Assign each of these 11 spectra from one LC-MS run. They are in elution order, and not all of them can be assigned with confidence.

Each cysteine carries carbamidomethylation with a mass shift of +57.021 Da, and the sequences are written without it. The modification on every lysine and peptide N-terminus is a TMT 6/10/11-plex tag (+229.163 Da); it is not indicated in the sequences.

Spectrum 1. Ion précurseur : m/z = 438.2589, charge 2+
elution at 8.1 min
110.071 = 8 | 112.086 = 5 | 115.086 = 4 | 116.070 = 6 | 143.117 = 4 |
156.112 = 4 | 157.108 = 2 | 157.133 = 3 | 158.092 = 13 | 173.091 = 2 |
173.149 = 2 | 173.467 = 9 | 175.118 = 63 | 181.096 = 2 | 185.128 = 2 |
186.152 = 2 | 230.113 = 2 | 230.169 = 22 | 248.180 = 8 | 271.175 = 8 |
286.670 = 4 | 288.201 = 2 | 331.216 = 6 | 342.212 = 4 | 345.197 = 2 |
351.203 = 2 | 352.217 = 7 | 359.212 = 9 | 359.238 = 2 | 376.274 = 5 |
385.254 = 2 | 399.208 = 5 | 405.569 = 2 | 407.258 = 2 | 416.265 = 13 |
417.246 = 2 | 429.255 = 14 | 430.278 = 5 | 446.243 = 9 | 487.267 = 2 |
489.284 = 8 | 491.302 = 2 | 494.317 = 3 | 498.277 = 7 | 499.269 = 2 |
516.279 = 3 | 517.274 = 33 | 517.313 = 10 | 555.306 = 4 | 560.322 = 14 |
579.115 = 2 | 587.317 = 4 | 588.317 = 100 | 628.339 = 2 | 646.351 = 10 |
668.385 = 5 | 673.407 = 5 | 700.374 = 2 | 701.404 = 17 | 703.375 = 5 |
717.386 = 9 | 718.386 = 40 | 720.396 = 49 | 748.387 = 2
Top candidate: none found

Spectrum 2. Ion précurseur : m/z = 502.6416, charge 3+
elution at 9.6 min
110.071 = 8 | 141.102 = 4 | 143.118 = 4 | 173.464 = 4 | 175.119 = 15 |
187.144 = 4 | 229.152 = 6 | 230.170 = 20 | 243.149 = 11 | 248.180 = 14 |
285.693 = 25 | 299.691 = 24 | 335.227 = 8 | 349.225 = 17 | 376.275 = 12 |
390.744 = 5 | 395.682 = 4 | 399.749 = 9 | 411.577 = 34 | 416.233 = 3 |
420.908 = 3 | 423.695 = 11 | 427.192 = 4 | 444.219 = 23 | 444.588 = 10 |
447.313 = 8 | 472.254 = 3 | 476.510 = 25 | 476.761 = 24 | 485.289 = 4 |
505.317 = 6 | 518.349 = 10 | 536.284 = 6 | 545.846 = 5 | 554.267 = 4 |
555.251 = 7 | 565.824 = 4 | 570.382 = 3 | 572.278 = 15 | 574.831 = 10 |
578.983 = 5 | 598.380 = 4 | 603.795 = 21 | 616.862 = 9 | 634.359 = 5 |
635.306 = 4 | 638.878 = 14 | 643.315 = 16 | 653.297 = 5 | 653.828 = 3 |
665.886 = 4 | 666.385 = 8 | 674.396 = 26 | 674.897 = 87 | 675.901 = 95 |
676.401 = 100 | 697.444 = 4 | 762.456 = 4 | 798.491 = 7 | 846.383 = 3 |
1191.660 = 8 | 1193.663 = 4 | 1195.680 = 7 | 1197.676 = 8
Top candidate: GEKVEEK [low]
Matched peaks: y1 (376.275); y2 (505.317); y3 (634.359); y5^2+ (545.846); b2 (416.233); b6^2+ (565.824); tag ion (230.170)

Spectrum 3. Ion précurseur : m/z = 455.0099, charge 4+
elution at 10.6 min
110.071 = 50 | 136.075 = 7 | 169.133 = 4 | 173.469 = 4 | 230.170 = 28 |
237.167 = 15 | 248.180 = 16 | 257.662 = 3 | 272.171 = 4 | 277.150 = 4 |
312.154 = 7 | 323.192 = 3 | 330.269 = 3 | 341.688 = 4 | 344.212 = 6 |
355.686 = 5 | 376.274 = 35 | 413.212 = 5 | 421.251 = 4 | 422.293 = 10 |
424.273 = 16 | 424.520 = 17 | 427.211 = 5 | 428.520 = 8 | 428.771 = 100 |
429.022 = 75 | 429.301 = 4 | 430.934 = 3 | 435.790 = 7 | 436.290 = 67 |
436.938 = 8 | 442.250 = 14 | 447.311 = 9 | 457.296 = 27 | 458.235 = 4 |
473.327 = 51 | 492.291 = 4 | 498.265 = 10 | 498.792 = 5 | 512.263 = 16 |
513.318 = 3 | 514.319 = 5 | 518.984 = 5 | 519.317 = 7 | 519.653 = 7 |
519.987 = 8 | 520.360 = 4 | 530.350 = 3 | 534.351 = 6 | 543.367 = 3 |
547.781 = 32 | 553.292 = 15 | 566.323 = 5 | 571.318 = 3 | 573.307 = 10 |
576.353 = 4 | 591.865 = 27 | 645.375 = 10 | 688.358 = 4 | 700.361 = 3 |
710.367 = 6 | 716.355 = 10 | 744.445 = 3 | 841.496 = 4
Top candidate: GHEYHGIAIHPK [high]
Matched peaks: y1 (376.274); y2 (473.327); y2^2+ (237.167); b3 (553.292); b3^2+ (277.150); b4 (716.355); b5^2+ (427.211); b7^2+ (512.263); b8^2+ (547.781); a4 (688.358); imm. H (110.071); imm. Y (136.075); tag ion (230.170)

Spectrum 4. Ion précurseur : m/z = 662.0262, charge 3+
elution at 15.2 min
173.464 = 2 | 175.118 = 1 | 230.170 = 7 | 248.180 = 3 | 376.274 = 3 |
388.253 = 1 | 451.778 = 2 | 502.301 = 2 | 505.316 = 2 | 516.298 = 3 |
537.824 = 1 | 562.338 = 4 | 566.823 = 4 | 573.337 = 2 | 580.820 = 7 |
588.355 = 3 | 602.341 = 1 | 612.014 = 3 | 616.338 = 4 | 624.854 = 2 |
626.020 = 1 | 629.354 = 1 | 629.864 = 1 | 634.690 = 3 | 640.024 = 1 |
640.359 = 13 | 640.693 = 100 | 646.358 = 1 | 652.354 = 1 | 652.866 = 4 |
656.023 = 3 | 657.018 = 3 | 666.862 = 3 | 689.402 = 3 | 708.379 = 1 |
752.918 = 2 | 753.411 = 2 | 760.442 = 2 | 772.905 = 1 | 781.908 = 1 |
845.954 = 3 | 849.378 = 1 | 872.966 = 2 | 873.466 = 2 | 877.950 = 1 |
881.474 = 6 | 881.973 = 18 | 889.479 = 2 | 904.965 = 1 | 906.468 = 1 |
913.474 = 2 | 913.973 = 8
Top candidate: WKEEEATM(ox)EK [fairly high]
Matched peaks: y1 (376.274); y2 (505.316); y3 (652.354); b3^2+ (451.778); b4^2+ (516.298); b5^2+ (580.820); b6^2+ (616.338); b7^2+ (666.862); y3-CH4SO (588.355); y4-CH4SO (689.402); y5-CH4SO (760.442); y6-CH4SO (889.479); a1 (388.253); precursor-CH4SO^3+ (640.693); precursor-H2O^3+ (656.023); tag ion (230.170)

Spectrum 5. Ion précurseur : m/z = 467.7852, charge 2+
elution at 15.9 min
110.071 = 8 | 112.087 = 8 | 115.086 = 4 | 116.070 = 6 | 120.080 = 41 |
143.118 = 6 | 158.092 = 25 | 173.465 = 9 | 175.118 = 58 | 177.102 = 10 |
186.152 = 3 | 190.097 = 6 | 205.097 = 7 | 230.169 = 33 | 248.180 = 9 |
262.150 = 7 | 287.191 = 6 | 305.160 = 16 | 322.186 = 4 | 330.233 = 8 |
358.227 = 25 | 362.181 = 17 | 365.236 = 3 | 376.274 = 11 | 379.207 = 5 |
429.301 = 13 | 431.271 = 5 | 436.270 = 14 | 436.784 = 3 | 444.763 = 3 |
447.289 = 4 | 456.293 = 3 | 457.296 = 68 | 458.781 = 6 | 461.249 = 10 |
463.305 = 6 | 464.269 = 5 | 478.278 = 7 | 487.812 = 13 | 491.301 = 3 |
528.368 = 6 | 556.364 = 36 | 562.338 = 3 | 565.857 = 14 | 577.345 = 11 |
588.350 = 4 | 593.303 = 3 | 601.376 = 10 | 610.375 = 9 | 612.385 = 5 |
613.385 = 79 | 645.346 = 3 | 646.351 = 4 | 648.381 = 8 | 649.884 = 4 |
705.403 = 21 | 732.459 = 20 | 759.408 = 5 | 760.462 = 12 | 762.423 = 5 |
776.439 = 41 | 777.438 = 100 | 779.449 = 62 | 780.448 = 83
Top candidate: GAVVGFR [high]
Matched peaks: y1 (175.118); y2 (322.186); y3 (379.207); y4 (478.278); y5 (577.345); y6 (648.381); b1 (287.191); b2 (358.227); b3 (457.296); b4 (556.364); b5 (613.385); y1-NH3 (158.092); y2-NH3 (305.160); y3-NH3 (362.181); y4-NH3 (461.249); a2 (330.233); a3 (429.301); a4 (528.368); precursor-H2O^2+ (458.781); internal GF-CO (177.102); internal GF (205.097); imm. R-NH3 (112.087); imm. F (120.080); tag ion (230.169)

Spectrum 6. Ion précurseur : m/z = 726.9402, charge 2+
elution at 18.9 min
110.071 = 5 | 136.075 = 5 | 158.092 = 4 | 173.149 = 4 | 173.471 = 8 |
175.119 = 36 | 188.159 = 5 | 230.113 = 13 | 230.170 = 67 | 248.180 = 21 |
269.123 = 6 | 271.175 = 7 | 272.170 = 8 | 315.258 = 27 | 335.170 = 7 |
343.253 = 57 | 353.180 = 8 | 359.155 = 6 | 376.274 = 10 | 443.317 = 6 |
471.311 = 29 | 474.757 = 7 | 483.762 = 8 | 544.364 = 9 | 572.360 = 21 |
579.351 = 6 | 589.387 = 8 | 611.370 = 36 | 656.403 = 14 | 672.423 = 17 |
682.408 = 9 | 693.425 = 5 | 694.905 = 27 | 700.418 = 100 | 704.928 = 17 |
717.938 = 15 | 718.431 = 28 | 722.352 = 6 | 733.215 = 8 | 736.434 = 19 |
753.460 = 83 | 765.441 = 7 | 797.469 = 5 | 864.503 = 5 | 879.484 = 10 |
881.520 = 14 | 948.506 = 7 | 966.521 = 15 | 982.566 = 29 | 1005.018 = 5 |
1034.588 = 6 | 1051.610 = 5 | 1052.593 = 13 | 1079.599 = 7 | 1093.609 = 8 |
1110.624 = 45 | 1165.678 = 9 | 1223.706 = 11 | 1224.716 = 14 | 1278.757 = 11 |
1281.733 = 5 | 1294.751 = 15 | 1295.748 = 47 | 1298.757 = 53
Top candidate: LQTQPPGTILR [high]
Matched peaks: y1 (175.119); y6 (656.403); y7 (753.460); y8 (881.520); y9 (982.566); y10 (1110.624); b1 (343.253); b2 (471.311); b3 (572.360); b4 (700.418); b5 (797.469); b8 (1052.593); b9 (1165.678); b10 (1278.757); y1-NH3 (158.092); y2-NH3 (271.175); y7-NH3 (736.434); b4-H2O (682.408); b8-H2O (1034.588); a1 (315.258); a2 (443.317); a3 (544.364); a4 (672.423); precursor-H2O^2+ (717.938); precursor-NH3^2+ (718.431); internal QT (230.113); internal PPGT (353.180); internal PPGTIL (579.351); tag ion (230.170)

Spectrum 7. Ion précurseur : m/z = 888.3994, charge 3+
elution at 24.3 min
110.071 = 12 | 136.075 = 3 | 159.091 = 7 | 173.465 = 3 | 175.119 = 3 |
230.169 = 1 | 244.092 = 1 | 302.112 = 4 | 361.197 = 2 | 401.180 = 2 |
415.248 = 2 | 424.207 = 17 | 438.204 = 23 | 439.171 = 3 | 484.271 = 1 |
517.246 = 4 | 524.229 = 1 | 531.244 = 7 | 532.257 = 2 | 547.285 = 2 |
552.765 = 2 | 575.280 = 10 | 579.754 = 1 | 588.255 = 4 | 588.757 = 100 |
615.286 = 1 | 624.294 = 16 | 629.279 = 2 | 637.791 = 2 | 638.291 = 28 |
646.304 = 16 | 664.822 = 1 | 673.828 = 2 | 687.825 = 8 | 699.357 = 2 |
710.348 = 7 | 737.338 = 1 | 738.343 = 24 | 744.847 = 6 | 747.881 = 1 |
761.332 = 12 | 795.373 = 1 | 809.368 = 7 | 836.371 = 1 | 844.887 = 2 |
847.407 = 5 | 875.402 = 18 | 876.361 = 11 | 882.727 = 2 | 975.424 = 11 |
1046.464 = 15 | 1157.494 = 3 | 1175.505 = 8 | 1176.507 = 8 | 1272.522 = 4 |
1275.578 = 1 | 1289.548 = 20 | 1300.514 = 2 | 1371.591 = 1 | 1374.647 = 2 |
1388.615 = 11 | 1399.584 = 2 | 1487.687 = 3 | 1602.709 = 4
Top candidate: GQCYHWDVVNEAVDDNGNWR [high]
Matched peaks: y1 (175.119); y2 (361.197); y4 (532.257); y5 (646.304); y6 (761.332); y7 (876.361); y8 (975.424); y9 (1046.464); y10 (1175.505); y10^2+ (588.255); y11 (1289.548); y12 (1388.615); y13 (1487.687); y14 (1602.709); b2 (415.248); b3 (575.280); b4 (738.343); b5 (875.402); b5^2+ (438.204); b6^2+ (531.244); b7 (1176.507); b7^2+ (588.757); b8 (1275.578); b8^2+ (638.291); b9 (1374.647); b9^2+ (687.825); b10^2+ (744.847); b11^2+ (809.368); b12^2+ (844.887); y5-NH3 (629.279); y10-H2O (1157.494); y11-NH3 (1272.522); y12-NH3 (1371.591); b7-H2O^2+ (579.754); b12-NH3^2+ (836.371); a3 (547.285); a4 (710.348); a5 (847.407); precursor-NH3^3+ (882.727); internal NE (244.092); internal WD (302.112); internal WDV (401.180); internal HWD (439.171); imm. H (110.071); imm. Y (136.075); imm. W (159.091); tag ion (230.169)

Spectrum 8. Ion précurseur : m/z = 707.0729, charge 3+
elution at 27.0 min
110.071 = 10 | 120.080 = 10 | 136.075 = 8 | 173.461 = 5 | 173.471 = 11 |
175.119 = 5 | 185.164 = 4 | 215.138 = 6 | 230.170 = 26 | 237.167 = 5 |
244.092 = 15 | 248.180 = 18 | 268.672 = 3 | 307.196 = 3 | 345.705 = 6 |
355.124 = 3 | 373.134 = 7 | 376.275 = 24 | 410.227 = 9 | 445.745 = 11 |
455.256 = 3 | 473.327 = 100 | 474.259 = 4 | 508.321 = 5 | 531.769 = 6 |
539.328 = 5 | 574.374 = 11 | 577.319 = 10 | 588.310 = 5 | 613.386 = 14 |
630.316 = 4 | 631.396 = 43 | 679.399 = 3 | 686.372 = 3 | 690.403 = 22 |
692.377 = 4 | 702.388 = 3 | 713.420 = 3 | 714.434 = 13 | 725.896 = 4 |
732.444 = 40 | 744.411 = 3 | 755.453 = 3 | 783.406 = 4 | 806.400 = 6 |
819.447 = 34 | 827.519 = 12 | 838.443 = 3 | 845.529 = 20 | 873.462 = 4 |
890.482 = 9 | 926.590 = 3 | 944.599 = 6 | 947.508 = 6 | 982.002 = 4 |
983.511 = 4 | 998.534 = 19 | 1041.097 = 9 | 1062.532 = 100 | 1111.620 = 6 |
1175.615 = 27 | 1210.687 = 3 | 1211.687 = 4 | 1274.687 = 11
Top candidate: VM(ox)TLEAGDIVLTGTPK [high]
Matched peaks: y1 (376.275); y2 (473.327); y2^2+ (237.167); y3 (574.374); y4 (631.396); y5 (732.444); y6 (845.529); y7 (944.599); b3 (577.319); b4 (690.403); b5 (819.447); b6 (890.482); b7 (947.508); b8 (1062.532); b9 (1175.615); b10 (1274.687); y4-H2O (613.386); y4-H2O^2+ (307.196); y5-H2O (714.434); y6-H2O (827.519); y7-H2O (926.590); b5-CH4SO (755.453); b8-CH4SO (998.534); b9-CH4SO (1111.620); b10-CH4SO (1210.687); internal TL (215.138); internal AGD (244.092); internal EAGD (373.134); tag ion (230.170); b10-CH4SO isotope (1211.687)

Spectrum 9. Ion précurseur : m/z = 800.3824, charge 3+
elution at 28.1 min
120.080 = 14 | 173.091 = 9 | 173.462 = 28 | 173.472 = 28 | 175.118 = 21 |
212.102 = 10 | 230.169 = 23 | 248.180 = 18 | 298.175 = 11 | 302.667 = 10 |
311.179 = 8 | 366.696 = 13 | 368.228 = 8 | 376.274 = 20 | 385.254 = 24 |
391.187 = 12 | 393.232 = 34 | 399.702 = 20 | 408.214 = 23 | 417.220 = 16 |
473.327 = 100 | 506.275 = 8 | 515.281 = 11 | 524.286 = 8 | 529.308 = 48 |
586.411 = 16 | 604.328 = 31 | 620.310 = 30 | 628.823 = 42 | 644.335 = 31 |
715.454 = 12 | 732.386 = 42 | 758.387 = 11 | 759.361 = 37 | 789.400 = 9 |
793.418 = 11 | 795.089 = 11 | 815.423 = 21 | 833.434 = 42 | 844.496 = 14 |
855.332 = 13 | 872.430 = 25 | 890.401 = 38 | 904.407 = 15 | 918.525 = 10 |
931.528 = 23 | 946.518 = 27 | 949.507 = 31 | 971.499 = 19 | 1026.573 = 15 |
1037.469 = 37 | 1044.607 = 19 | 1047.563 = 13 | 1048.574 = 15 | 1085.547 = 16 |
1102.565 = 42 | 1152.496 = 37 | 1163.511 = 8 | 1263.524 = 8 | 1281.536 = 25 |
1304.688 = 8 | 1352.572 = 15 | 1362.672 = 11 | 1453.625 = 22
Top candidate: YPNQTLTAEDFMDDGSPIR [high]
Matched peaks: y1 (175.118); y3 (385.254); y5 (529.308); y6 (644.335); y7 (759.361); y8 (890.401); y9 (1037.469); y10 (1152.496); y11 (1281.536); y12 (1352.572); y13 (1453.625); b1 (393.232); b3 (604.328); b4 (732.386); b5 (833.434); b6 (946.518); b7 (1047.563); b10 (1362.672); y3-NH3 (368.228); y11-H2O (1263.524); b5-H2O (815.423); a6 (918.525); internal TA (173.091); internal PN (212.102); internal SPI (298.175); imm. F (120.080); tag ion (230.169); b7 isotope (1048.574)

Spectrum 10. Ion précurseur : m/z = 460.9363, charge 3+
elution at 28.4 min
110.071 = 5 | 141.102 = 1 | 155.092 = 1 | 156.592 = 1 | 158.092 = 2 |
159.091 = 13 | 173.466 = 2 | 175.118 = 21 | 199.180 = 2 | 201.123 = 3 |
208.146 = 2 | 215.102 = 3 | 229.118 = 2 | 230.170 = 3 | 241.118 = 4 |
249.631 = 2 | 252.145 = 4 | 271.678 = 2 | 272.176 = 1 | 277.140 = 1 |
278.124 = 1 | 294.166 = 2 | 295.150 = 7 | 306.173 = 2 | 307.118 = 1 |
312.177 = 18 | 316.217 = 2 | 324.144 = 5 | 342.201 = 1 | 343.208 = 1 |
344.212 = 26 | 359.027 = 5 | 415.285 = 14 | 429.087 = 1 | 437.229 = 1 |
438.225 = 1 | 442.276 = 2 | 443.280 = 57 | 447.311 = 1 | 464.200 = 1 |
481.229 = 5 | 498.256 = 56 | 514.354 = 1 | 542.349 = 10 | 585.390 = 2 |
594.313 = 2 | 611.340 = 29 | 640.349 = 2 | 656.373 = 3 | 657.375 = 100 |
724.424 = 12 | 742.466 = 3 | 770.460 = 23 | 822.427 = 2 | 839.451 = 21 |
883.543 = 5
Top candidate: unassigned

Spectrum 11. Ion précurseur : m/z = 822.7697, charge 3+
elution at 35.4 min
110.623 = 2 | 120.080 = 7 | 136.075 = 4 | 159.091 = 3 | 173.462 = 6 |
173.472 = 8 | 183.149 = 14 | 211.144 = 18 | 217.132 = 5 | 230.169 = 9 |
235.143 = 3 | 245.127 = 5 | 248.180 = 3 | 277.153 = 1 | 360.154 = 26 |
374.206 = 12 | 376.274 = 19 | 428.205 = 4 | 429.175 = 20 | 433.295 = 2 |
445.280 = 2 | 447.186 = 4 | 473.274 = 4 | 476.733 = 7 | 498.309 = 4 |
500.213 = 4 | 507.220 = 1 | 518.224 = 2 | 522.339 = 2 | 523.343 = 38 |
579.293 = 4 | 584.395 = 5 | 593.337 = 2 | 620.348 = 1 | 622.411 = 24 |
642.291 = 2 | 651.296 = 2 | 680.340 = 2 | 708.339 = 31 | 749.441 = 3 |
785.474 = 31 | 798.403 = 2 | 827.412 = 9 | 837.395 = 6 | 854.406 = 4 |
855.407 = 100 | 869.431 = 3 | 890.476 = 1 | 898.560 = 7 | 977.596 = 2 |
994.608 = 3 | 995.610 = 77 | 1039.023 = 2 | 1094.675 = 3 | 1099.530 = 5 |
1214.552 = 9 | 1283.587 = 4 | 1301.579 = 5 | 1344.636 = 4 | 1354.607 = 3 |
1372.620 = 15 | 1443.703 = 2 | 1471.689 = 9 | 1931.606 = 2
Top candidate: GYEEFPFDSAVPLYVFK [high]
Matched peaks: y1 (376.274); y2 (523.343); y3 (622.411); y4 (785.474); y5 (898.560); y6 (995.610); y6^2+ (498.309); y7 (1094.675); b3 (579.293); b4 (708.339); b5 (855.407); b7 (1099.530); b8 (1214.552); b9 (1301.579); b10 (1372.620); b11 (1471.689); b5-H2O (837.395); b10-H2O (1354.607); a4 (680.340); a5 (827.412); a10 (1344.636); a11 (1443.703); internal PL-CO (183.149); internal PL (211.144); internal FP-CO (217.132); internal FP (245.127); internal LY (277.153); internal PFD (360.154); internal PLY (374.206); internal PFDS (447.186); internal VPLY (473.274); internal FPFD (507.220); internal PFDSA (518.224); imm. F (120.080); imm. Y (136.075); tag ion (230.169)

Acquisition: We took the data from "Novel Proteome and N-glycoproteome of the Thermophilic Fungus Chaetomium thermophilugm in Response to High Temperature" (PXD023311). The sample is from Thermochaetoides thermophila. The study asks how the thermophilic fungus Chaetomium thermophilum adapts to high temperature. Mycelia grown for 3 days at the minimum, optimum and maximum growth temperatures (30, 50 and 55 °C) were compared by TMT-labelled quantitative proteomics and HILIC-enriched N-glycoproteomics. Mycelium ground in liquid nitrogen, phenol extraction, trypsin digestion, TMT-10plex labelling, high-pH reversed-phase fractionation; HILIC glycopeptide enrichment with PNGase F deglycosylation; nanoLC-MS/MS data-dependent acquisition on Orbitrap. Recorded for this sample: strain: CGMCC 3.17990; material: mycelium; medium: CCM medium; time: 3 days growth; temperature: 30, 50 and 55 °C mixed in one TMT set; fraction: 8. Enzyme: trypsin. The mass spectrometer used was Q Exactive Plus, with HCD as the fragmentation method.